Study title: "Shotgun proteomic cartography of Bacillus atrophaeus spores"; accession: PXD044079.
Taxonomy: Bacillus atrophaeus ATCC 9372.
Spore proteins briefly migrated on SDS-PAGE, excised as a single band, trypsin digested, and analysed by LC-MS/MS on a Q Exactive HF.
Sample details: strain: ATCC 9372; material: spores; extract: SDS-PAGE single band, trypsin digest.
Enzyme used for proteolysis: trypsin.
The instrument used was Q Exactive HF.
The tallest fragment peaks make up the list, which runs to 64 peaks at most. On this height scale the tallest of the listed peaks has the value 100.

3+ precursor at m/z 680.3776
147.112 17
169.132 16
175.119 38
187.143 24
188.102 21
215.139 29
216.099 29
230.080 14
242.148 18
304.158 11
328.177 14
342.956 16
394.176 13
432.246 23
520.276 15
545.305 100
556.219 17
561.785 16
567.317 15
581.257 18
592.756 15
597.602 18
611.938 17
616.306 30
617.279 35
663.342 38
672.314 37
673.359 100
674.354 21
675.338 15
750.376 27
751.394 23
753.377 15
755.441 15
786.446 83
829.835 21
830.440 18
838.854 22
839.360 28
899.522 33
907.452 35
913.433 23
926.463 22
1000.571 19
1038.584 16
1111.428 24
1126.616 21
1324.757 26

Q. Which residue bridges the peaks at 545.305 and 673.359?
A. Between the peaks lies a gap of 128.054, matching glutamine (Q), for which the residue mass is 128.059.

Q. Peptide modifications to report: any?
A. No, none to report.

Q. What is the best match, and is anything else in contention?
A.
  NTLEKEPNLTLLQGIAER, 99%

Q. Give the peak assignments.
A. 175.119 is y1 | 187.143 is internal TL-CO | 188.102 is y3²⁺ | 215.139 is internal TL | 216.099 is b2 | 242.148 is internal LQ | 304.158 is y2 | 328.177 is y6-H2O²⁺ | 520.276 is b9²⁺ | 545.305 is y5 | 561.785 is b10-H2O²⁺ | 673.359 is y6 | 786.446 is y7 | 899.522 is y8 | 926.463 is b8 | 1000.571 is y9 | 1324.757 is y12